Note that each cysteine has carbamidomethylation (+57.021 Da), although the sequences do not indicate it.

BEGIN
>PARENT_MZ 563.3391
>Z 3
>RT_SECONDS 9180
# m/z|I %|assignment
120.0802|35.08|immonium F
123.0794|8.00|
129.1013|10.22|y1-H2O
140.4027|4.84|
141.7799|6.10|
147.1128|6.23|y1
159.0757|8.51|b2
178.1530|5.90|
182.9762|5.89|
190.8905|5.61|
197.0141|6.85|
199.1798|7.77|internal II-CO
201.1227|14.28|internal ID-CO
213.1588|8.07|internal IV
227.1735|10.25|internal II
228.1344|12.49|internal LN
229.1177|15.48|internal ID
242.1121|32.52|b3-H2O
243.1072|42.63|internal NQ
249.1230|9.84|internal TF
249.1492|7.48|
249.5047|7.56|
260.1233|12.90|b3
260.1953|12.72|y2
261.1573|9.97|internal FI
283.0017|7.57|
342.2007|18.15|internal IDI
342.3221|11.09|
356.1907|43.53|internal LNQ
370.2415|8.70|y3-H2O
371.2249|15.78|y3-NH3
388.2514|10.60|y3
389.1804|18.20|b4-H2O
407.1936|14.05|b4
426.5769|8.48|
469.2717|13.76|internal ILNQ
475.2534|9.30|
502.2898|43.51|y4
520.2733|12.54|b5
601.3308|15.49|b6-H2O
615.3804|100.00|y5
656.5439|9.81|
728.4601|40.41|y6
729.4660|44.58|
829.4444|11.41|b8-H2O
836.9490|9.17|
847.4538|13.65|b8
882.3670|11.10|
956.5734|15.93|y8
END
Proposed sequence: TGTFIVIDIILNQIK (prob. 99%)
Formula: C79H134N18O22; Precursor mass error: +2.0 ppm; Matched intensity: 79%; Bond coverage: 12 of 14; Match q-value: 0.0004; Protein match: Tyrosine-protein phosphatase non-receptor type (MEDL_4107, A0A8S3PZ24); Precursor neutral mass: 1686.995 Da

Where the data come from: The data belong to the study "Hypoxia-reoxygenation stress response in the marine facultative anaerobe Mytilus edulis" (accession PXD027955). The sample was prepared from Mytilus edulis. Conditions of this sample: material: digestive gland mitochondria; extract: phosphoprotein enrichment; treatment: hypoxia-reoxygenation (10 min anoxia, 15 min reoxygenation). Proteolytic enzyme: trypsin. The mass spectrometer was Q Exactive.